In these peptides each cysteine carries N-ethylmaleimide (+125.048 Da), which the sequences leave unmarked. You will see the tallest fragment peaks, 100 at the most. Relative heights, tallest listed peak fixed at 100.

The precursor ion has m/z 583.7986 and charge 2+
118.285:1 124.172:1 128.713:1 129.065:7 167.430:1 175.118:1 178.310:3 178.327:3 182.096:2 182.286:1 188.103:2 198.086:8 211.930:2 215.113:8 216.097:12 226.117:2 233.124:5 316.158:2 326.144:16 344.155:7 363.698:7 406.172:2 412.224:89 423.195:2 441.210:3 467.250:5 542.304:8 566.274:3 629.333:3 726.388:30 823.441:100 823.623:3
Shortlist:
#1 AGSQPPSPAQAR (secure)
PTMs: none; Calculated mass: 1165.5840 Da; Mass error: -1.1 ppm; Share of listed intensity explained: 89%; Residues whose order the peaks leave open: A1-G2, P8-A11
Assigned peaks: 175.118 y1, 542.304 y5, 629.333 y6, 726.388 y7, 363.698 y7++, 823.441 y8, 412.224 y8++, 129.065 b2, 216.097 b3, 344.155 b4, 441.210 b5, 467.250 y9-H2O++, 198.086 b3-H2O, 326.144 b4-H2O, 423.195 b5-H2O, 188.103 a3, 316.158 a4, 226.117 int QP

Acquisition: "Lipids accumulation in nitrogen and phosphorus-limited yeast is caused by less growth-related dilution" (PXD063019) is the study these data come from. The study's record names Yarrowia lipolytica and Rhodotorula toruloides. Recorded for this sample: strain: IFO0880; material: cells; method: label-free data-dependent acquisition, Orbitrap Fusion Lumos. Digestion of the proteins employed trypsin. MS/MS fragmentation: HCD.